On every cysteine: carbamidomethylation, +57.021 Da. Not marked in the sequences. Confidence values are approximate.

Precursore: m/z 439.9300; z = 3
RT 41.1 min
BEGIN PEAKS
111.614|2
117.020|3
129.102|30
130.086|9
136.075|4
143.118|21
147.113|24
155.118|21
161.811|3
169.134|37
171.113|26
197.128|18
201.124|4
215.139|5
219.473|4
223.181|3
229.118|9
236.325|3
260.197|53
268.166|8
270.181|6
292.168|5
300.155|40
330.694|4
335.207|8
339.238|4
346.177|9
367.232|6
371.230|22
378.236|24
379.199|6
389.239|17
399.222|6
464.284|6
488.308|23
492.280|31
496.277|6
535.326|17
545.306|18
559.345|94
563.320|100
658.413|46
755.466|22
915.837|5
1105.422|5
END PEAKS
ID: KYSLAPVAVELK
Est. probability: 0.99
Modifications: none; Calculated mass: 1316.7704 Da; Mass error: -1.7 ppm; Organism: Homo sapiens; Measured neutral mass: 1316.768 Da
Peak annotations: 129.102 [y1-H2O+]; 130.086 [y1-NH3+]; 136.075 [imm Y]; 143.118 [internal VA-CO]; 147.113 [y1+]; 169.134 [internal PV-CO]; 171.113 [internal VA]; 197.128 [internal PV]; 201.124 [internal SL]; 229.118 [internal VE]; 260.197 [y2+]; 268.166 [internal APV]; 270.181 [internal VAV]; 292.168 [b2+]; 300.155 [internal AVE]; 367.232 [internal PVAV]; 371.230 [y3-H2O+]; 378.236 [y7++]; 379.199 [b3+]; 389.239 [y3+]; 399.222 [internal VAVE]; 464.284 [a4+]; 488.308 [y4+]; 492.280 [b4+]; 496.277 [internal PVAVE]; 535.326 [a5+]; 545.306 [b5-H2O+]; 559.345 [y5+]; 563.320 [b5+]; 658.413 [y6+]; 755.466 [y7+]

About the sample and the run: Origin (species): Homo sapiens. Fragmentation mode: HCD.